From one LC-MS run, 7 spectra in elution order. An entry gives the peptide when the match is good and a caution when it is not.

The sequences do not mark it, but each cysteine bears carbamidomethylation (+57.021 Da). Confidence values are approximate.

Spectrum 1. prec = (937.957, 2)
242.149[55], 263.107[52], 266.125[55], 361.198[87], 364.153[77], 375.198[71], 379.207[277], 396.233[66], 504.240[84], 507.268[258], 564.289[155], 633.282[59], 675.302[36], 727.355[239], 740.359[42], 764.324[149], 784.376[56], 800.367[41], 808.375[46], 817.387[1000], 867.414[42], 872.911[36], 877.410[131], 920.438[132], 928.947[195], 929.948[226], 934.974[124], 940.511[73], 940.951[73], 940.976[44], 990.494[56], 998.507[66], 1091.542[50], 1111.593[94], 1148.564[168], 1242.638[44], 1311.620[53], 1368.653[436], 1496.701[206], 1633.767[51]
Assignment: LQHQGYGTLLMEEAER
Certainty: very strong
Close rivals: -
Fragment assignments: 375.198 = y3 | 504.240 = y4 | 633.282 = y5 | 764.324 = y6 | 877.410 = y7 | 990.494 = y8 | 1091.542 = y9 | 1148.564 = y10 | 1311.620 = y11 | 1368.653 = y12 | 1496.701 = y13 | 1633.767 = y14 | 817.387 = y14²⁺ | 242.149 = b2 | 379.207 = b3 | 507.268 = b4 | 564.289 = b5 | 727.355 = b6 | 784.376 = b7 | 998.507 = b9 | 1111.593 = b10 | 1242.638 = b11 | 808.375 = y14-H2O²⁺ | 872.911 = y15-NH3²⁺ | 361.198 = b3-H2O | 867.414 = b8-H2O | 928.947 = p-H2O²⁺ | 266.125 = int QH

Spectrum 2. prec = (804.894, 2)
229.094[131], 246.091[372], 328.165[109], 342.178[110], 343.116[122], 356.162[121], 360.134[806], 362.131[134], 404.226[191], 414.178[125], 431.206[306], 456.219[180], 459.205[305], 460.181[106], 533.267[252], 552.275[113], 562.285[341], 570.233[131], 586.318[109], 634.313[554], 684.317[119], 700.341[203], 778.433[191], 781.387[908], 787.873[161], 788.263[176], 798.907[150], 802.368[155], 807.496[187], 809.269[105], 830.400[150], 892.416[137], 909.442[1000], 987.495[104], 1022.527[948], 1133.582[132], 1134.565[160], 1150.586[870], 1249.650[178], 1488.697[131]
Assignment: MNNVQLQFTEGATR
Certainty: very strong
Close rivals: -
Fragment assignments: 404.226 = y4 | 533.267 = y5 | 634.313 = y6 | 781.387 = y7 | 909.442 = y8 | 1022.527 = y9 | 1150.586 = y10 | 1249.650 = y11 | 246.091 = b2 | 360.134 = b3 | 459.205 = b4 | 700.341 = b6 | 892.416 = y8-NH3 | 570.233 = b5-NH3 | 431.206 = a4 | 229.094 = int NN | 328.165 = int NNV | 342.178 = int NVQ | 456.219 = int NNVQ

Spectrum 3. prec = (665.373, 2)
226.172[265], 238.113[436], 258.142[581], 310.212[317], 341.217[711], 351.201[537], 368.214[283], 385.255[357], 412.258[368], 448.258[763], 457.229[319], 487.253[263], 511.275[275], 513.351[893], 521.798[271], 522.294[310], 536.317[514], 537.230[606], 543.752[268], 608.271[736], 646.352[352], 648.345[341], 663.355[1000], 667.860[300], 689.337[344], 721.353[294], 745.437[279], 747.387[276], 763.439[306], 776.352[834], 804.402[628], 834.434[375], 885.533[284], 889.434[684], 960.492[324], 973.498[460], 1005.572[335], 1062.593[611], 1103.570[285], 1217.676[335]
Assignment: ILTLLSDEQAAR
Certainty: strong
Close rivals: -
Fragment assignments: 776.352 = y7 | 889.434 = y8 | 1103.570 = y10 | 310.212 = b3-H2O

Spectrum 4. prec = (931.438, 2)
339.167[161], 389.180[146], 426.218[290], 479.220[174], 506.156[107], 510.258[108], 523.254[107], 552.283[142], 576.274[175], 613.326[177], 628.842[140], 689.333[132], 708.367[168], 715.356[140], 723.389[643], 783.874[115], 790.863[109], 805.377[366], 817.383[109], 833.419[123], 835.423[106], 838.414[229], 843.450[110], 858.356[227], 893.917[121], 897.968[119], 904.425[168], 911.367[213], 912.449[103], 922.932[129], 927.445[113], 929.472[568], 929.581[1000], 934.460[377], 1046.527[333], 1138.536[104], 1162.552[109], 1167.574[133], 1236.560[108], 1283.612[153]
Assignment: [-17.0265]-QLGPGSGDDTLDPLSHNR
Certainty: strong
Close rivals: -
Fragment assignments: 426.218 = y3 | 723.389 = y6 | 838.414 = y7 | 1167.574 = y10 | 790.863 = y15²⁺ | 523.254 = b6 | 911.367 = b10 | 1236.560 = b13 | 934.460 = y8-NH3 | 922.932 = p-NH3²⁺

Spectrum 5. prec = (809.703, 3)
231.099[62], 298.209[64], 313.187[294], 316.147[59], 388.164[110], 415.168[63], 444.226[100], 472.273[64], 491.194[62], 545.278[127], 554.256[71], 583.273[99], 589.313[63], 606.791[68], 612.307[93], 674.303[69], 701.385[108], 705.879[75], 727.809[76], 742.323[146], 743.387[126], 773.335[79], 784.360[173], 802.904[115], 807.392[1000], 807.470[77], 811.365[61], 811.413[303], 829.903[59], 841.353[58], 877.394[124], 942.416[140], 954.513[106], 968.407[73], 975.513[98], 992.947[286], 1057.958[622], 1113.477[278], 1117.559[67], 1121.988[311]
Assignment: ALQMTEWLDENKQFEMEER
Certainty: strong
Close rivals: -
Fragment assignments: 968.407 = y7 | 727.809 = y11²⁺ | 784.360 = y12²⁺ | 877.394 = y13²⁺ | 1057.958 = y16²⁺ | 1121.988 = y17²⁺ | 313.187 = b3 | 444.226 = b4 | 545.278 = b5 | 1113.477 = y17-NH3²⁺

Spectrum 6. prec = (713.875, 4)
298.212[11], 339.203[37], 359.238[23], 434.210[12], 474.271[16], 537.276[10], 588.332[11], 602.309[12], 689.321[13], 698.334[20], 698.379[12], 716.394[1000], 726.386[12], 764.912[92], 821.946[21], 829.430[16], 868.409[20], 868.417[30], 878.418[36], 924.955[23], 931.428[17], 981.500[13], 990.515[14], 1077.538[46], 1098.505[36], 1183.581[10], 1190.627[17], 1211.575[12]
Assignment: NYRPAFEYGLLPGLAISAMEHYVLK
Certainty: strong
Close rivals: -
Fragment assignments: 990.515 = y8 | 1077.538 = y9 | 1190.627 = y10 | 716.394 = y13²⁺ | 764.912 = y14²⁺ | 434.210 = b3 | 602.309 = b5 | 878.418 = b7 | 1098.505 = b9 | 1211.575 = b10 | 298.212 = int LAI | 339.203 = int PGLA

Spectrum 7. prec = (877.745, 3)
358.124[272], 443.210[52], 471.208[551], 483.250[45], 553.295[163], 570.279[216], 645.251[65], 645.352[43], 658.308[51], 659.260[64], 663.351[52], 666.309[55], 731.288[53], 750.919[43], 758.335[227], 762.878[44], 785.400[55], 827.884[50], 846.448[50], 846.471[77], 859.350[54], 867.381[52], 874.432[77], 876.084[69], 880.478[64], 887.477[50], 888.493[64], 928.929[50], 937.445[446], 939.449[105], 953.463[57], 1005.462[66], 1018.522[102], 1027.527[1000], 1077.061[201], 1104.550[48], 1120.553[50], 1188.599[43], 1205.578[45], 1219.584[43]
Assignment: LEDDWVPM[+15.9949]DEELGAQELEEVIR
Certainty: weak
Close rivals: -
Fragment assignments: 645.352 = y5 | 887.477 = y7 | 937.445 = y16²⁺ | 659.260 = b5 | 758.335 = b6 | 928.929 = y16-NH3²⁺

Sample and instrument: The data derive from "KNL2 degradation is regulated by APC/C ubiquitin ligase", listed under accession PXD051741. This sample is of Arabidopsis thaliana origin. Sample details: extract: IgG bead affinity purification, in-gel tryptic digest. Proteolytic enzyme: trypsin. The experiment used maXis as its mass spectrometer.